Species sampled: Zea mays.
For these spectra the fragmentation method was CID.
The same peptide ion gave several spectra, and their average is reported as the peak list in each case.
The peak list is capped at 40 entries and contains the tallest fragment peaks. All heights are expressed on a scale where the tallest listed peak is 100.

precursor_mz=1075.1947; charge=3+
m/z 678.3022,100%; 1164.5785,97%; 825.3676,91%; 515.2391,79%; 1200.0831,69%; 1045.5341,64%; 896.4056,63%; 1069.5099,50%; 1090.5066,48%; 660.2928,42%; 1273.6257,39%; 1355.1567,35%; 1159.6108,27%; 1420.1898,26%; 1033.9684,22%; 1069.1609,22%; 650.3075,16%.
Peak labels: b(5)+ 515.2391; a(6)+ 650.3075; b(6)-H2O+ 660.2928; b(6)+ 678.3022; b(7)+ 825.3676; b(8)+ 896.4056; y(9)+ 1045.5341; precursor-NH3+++ 1069.5099; y(21)++ 1164.5785; y(22)++ 1200.0831; y(23)++ 1273.6257; y(24)++ 1355.1567
Proposed peptide: LGESQYFAGDDFSLADLVHLPNADFLVNR (prob. 0.60); or anything else (prob. 0.40)